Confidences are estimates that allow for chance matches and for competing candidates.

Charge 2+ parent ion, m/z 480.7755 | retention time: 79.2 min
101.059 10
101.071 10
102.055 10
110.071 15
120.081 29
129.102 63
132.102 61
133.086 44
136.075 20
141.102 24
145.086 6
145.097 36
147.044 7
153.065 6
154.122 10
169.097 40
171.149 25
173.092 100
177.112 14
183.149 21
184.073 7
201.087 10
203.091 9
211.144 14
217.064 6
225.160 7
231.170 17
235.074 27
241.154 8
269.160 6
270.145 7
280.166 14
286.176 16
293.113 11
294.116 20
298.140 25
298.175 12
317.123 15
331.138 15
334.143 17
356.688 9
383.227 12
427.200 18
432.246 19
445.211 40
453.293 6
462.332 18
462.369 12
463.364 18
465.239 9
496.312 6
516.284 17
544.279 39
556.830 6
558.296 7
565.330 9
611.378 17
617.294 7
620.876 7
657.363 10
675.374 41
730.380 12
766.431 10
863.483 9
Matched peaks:
132.10: y1
231.17: y2
465.24: y4
675.37: y6
173.09: b2
286.18: b3
383.23: b4
496.31: b5
730.38: b7
611.38: y6-CH4SO
657.36: y6-H2O
565.33: b6-H2O
145.10: a2
280.17: int(PIS-H2O)
298.18: int(PIS)
334.14: int(SM[+15.9949]V)
445.21: int(PISM[+15.9949])
544.28: int(PISM[+15.9949]V)
Likeliest peptide: TAIPISM[+15.9949]VL
Conf.: very high, 99%
Modified residues: oxidation on M7
Elemental formula: C43H77N9O13S
Monoisotopic mass: 959.5362 Da
Error: +0.3 ppm
Cleavages seen: 6 of 8
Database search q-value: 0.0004
Measured neutral mass: 959.536 Da

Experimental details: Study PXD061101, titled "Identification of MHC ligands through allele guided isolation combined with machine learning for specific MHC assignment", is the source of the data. The sample originates from Homo sapiens. Sample details: strain: LP-1; material: cell line MHC class I immunopeptides; extract: 50% acetonitrile C18 elution. Digestion: none; peptides measured without protease treatment. How were the spectra acquired? On Q Exactive, using HCD.